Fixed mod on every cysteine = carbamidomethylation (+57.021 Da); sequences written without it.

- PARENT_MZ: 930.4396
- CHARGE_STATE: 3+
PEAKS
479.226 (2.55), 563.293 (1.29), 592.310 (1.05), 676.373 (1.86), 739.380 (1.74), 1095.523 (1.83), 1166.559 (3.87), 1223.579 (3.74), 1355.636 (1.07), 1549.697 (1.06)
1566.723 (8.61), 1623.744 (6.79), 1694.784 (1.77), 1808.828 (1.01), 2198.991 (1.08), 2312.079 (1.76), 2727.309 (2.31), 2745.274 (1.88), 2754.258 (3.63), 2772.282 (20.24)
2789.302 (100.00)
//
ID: HTGPGILSM[Oxidation]ANAGPNT[Dehydrated]NGSQFFICTAK
Confidence in the match: very low
Alternative assignments: HTGPGILSM[Oxidation]ANAGPNTNGS[Dehydrated]QFFICTAK [very low]
Matched peaks (first sequence):
| m/z | ion |
|---|---|
| 479.226 | y4 |
| 563.293 | b6 |
| 592.310 | y5 |
| 676.373 | b7 |
| 739.380 | y6 |
| 1095.523 | b11 |
| 1166.559 | b12 |
| 1223.579 | b13 |
| 1355.636 | y12 |
| 1549.697 | y14-NH3 |
| 1566.723 | y14 |
| 1623.744 | y15 |
| 1694.784 | y16 |
| 1808.828 | y17 |
| 2789.302 | prec |

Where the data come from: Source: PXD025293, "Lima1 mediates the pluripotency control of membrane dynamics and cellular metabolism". Sample: Mus musculus. Experimental condition: treatment: proximity-dependent biotinylation of Lima1 interactors; extract: anti-biotin antibody enrichment of biotinylated peptides. Digestion protease: trypsin. The mass spectrometer was timsTOF Pro. The software merged each recognised isotope cluster into one peak at charge 1.